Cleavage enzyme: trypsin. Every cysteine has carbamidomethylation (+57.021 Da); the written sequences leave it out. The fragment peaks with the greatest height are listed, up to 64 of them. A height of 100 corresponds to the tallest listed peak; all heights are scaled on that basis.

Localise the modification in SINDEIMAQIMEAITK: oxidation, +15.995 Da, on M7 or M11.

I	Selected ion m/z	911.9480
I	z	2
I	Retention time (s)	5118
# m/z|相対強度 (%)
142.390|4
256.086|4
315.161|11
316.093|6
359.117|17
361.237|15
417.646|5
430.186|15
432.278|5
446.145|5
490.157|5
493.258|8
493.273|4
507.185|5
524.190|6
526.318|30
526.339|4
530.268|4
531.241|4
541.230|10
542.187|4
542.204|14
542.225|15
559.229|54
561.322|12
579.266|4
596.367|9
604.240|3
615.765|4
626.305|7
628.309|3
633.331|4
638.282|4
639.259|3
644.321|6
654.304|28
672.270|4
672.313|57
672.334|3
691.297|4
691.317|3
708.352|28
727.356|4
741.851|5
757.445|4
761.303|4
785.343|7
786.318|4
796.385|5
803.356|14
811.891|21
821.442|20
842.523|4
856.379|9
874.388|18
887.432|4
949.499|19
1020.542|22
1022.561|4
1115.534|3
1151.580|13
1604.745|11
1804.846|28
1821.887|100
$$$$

Take y6 at 708.352, y7 at 821.442 and y9 at 1020.542: this evidence fits M11 and not M7. Position of the modification: M11. Written out: SINDEIMAQIM(ox)EAITK.

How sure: 0.99
What each peak is: 361.237 y3 | 432.278 y4 | 561.322 y5 | 708.352 y6 | 821.442 y7 | 949.499 y8 | 1020.542 y9 | 1151.580 y10 | 811.891 y14(2+) | 315.161 b3 | 430.186 b4 | 559.229 b5 | 672.313 b6 | 803.356 b7 | 874.388 b8 | 1115.534 b10 | 691.317 y6-NH3 | 757.445 y7-CH4SO | 1604.745 y14-H2O | 541.230 b5-H2O | 542.204 b5-NH3 | 654.304 b6-H2O | 785.343 b7-H2O | 786.318 b7-NH3 | 856.379 b8-H2O | 531.241 a5 | 644.321 a6 | 359.117 int. NDE